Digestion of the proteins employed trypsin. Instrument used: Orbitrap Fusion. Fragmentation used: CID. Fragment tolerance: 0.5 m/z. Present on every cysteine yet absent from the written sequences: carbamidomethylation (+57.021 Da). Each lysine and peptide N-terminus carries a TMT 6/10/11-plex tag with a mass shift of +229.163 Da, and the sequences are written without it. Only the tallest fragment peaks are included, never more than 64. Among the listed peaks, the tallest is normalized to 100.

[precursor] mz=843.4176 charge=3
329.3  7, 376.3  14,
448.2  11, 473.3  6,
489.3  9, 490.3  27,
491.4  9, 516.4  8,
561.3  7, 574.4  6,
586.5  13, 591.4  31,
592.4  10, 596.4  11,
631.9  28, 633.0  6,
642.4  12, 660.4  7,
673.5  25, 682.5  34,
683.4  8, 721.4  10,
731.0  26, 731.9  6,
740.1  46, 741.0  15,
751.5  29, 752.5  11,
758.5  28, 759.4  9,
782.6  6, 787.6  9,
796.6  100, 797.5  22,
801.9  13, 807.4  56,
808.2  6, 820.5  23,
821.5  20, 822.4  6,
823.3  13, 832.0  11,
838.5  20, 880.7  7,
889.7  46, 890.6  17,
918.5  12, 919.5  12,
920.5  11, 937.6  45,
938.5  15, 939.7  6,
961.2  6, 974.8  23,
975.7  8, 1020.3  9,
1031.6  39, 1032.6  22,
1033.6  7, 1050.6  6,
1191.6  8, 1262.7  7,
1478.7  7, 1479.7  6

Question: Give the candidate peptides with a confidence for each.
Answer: VCPTACICATDIVSCTNK
Certainty: firm, 99%
Other candidates: none found

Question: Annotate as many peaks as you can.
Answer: b1 = 329.3; y1 or y4 2+ = 376.3; y2-NH3 = 473.3; b2 = 489.3; y2 = 490.3; y2 13C = 491.4; b7 2+ = 516.4; y3-NH3 = 574.4; b3 = 586.5; y3 = 591.4; y3 13C = 592.4; b8 2+ = 596.4; b9 2+ = 631.9; y10-H2O 2+ = 660.4; b10-H2O 2+ = 673.5; b10 2+ = 682.5; b11-H2O 2+ = 731.0; b11 2+ = 740.1; y4 = 751.5; y4 13C = 752.5; b5 = 758.5; b5 13C = 759.4; b12-H2O 2+ = 787.6; b12 2+ = 796.6; y5-H2O = 820.5; y5 = 838.5; b14 2+ = 889.7; b6 = 918.5; y6 = 937.6; y6 13C = 938.5; b16 2+ = 1020.3; b7 = 1031.6; y7 = 1050.6; b8 = 1191.6; b9 = 1262.7; b11 = 1478.7

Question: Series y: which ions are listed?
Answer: y2, y3, y4, y5, y6 and y7.

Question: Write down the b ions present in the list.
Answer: b1, b2, b3, b5, b6, b7, b8, b9, b10, b11, b12, b14 and b16.

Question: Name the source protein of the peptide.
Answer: Amphoterin-induced protein 2 (AMIGO2, Q86SJ2), residues 40 to 57.